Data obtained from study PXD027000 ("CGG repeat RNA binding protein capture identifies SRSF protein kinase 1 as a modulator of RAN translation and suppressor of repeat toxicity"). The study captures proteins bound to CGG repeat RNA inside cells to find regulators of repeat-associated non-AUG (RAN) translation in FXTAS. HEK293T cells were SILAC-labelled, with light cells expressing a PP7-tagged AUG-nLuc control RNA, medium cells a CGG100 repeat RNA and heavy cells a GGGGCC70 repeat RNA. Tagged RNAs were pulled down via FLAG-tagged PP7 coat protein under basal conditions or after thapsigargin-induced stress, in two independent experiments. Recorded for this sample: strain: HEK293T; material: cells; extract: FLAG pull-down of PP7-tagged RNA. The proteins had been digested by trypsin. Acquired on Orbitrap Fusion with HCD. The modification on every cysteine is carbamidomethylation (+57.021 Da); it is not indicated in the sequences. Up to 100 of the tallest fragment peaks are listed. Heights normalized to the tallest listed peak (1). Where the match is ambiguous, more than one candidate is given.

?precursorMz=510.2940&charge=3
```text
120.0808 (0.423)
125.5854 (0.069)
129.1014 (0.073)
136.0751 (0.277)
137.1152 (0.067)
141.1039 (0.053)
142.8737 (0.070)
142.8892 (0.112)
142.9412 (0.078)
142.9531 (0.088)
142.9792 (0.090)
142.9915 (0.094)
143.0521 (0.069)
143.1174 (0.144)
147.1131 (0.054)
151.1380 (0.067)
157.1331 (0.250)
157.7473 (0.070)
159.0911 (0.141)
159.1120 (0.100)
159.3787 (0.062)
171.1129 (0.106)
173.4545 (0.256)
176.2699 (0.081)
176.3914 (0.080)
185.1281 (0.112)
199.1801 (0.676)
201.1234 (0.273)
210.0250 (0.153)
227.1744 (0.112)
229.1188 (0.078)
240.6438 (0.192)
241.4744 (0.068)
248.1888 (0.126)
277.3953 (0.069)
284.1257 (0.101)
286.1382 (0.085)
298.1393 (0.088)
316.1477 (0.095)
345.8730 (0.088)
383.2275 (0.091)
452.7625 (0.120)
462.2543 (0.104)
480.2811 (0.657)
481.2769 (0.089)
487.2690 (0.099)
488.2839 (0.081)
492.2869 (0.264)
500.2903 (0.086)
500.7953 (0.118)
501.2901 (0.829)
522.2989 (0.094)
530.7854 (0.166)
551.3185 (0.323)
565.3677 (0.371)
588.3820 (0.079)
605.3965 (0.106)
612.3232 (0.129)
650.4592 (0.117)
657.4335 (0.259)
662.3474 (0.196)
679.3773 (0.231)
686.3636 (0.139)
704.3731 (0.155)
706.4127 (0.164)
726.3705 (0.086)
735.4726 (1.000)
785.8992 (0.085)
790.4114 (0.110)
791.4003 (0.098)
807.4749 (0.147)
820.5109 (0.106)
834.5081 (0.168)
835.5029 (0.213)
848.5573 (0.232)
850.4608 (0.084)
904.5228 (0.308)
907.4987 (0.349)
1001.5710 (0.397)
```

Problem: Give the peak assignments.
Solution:
y1: 151.1380
y4: 522.2989
y6: 706.4127
y7: 807.4749
y8: 904.5228
y8(2+): 452.7625
y9: 1001.5710
y9(2+): 501.2901
b2: 227.1744
y9-H2O(2+): 492.2869
a2: 199.1801
internal LDS-H2O: 298.1393
internal LDS: 316.1477
internal PTAI: 383.2275
internal PPTAI: 480.2811
imm. F: 120.0808

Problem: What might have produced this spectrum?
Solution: LLDSVPPTAISHFK[+4.0251]
P(correct): 0.99
Other contenders: n/a